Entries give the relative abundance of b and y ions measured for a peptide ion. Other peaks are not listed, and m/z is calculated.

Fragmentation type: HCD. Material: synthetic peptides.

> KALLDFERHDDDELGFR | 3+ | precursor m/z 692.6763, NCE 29
175.119=150 y1
200.139=130 b2
313.223=130 b3
379.209=40 y3
426.307=90 b4
487.277=30 b8 2+
492.293=100 y4
541.334=70 b5
552.241=40 y9 2+
555.806=30 b9 2+
613.320=70 b10 2+
621.336=220 y5
630.292=140 y10 2+
670.833=70 b11 2+
694.813=70 y11 2+
728.347=80 b12 2+
736.362=190 y6
768.347=529 y12 2+
792.868=50 b13 2+
825.861=579 y13 2+
851.389=120 y7
877.921=40 b15 2+
882.403=709 y14 2+
938.945=919 y15 2+
951.455=20 b16 2+
966.416=80 y8
974.463=999 y16 2+
1103.475=50 y9

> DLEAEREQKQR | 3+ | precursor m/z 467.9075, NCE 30
175.119=20 y1
229.118=100 b2
358.161=20 b3
422.741=40 y6 2+
487.262=60 y7 2+
522.781=410 y8 2+
587.302=999 y9 2+
643.844=20 y10 2+

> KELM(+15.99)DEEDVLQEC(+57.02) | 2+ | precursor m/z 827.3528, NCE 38
179.048=999 y1
258.145=50 b2
308.091=100 y2
371.229=80 b3
436.150=30 y3
503.705=10 b8 2+
518.264=50 b4
633.291=70 b5
762.334=50 b6
763.329=10 y6
891.376=40 b7
892.372=10 y7
1006.403=300 b8
1105.472=120 b9
1218.556=30 b10

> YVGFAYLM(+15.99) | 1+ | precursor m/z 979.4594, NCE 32
166.053=799 y1
263.139=290 b2
279.137=999 y2
320.160=370 b3
442.201=310 y3
467.229=90 b4
513.238=80 y4
538.266=230 b5
660.306=10 y5
701.329=60 b6
717.328=20 y6

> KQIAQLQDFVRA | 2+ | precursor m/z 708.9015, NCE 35
246.156=117 y2
257.161=270 b2
345.224=82 y3
368.193=35 y6 2+
370.245=235 b3
492.293=682 y4
536.793=71 b9 2+
569.341=59 b5
607.320=235 y5
682.425=35 b6
735.378=341 y6
848.462=435 y7
925.510=35 b8
976.521=470 y8
1047.558=999 y9
1072.579=24 b9
1160.642=823 y10
1288.701=212 y11

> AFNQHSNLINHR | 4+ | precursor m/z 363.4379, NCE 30
156.593=40 y2 2+
175.119=290 y1
213.614=40 y3 2+
219.113=60 b2
270.156=40 y4 2+
312.178=180 y2
326.698=20 y5 2+
426.221=999 y3
495.765=110 y8 2+
539.305=330 y4
616.816=40 y10 2+
652.389=60 y5
766.432=80 y6
799.348=10 b7
853.464=160 y7
990.523=30 y8

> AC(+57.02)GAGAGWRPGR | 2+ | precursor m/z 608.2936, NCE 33
175.119=460 y1
232.075=340 b2
289.096=679 b3
329.193=999 y3
360.134=80 b4
364.701=100 y6 2+
400.220=140 y7 2+
417.155=90 b5
428.730=130 y8 2+
464.249=110 y9 2+
492.760=480 y10 2+
545.214=90 b7
572.775=829 y11 2+
728.395=120 y6
856.454=260 y8
887.394=549 b9
927.491=70 y9
984.512=260 y10
1041.468=230 b11

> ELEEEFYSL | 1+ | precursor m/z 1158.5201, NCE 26
219.134=60 y2
243.134=150 b2
372.177=280 b3
501.219=390 b4
529.266=80 y4
630.262=839 b5
777.330=999 b6
940.393=579 b7
1027.426=300 b8

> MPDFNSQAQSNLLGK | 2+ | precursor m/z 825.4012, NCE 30
147.113=150 y1
204.134=939 y2
229.101=150 b2
317.218=559 y3
344.127=460 b3
430.302=180 y4
491.196=220 b4
544.345=150 y5
605.239=230 b5
631.377=430 y6
692.271=100 b6
759.436=290 y7
759.881=999 y14 2+
820.329=140 b7
830.473=649 y8
891.367=130 b8
958.532=290 y9
1019.425=90 b9
1045.564=579 y10
1106.457=50 b10
1159.607=549 y11
1220.500=130 b11
1306.675=230 y12
1333.584=120 b12
1421.702=270 y13
1446.668=70 b13
1518.755=70 y14

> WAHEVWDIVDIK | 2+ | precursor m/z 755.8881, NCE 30
147.113=340 y1
258.124=20 b2
260.197=649 y2
375.224=250 y3
395.183=370 b3
462.704=40 b7 2+
474.292=130 y4
519.246=30 b8 2+
524.225=270 b4
587.376=180 y5
623.294=280 b5
626.293=40 b10 2+
627.330=999 y10 2+
662.848=140 y11 2+
702.403=120 y6
809.373=70 b6
888.483=290 y7
924.400=210 b7
987.551=320 y8
1037.484=180 b8
1116.594=320 y9
1136.552=50 b9
1251.579=180 b10
1253.652=90 y10
1324.690=20 y11
1364.663=30 b11

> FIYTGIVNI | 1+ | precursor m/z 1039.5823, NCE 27
246.145=210 y2
261.160=320 b2
345.213=190 y3
424.223=210 b3
458.297=30 y4
515.319=60 y5
525.271=210 b4
582.292=949 b5
616.366=190 y6
695.376=999 b6
779.430=170 y7
794.445=420 b7
908.488=120 b8

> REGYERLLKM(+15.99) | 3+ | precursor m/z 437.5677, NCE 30
166.053=340 y1
286.151=20 b2
294.148=60 y2
338.712=30 y5 2+
343.172=50 b3
396.193=160 b6 2+
407.232=40 y3
452.735=130 b7 2+
506.236=60 b4
509.277=450 b8 2+
520.316=20 y4
573.325=999 b9 2+
577.797=10 y9 2+
635.278=60 b5

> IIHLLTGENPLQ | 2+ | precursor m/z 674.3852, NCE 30
147.076=150 y1
227.175=30 b2
260.160=30 y2
357.213=150 y3
364.234=140 b3
439.261=30 b8 2+
471.256=20 y4
477.318=140 b4
496.282=370 b9 2+
544.809=250 b10 2+
590.402=160 b5
601.351=30 b11 2+
691.450=110 b6
748.472=40 b7
877.514=200 b8
991.557=999 b9
1088.610=20 b10
1201.694=50 b11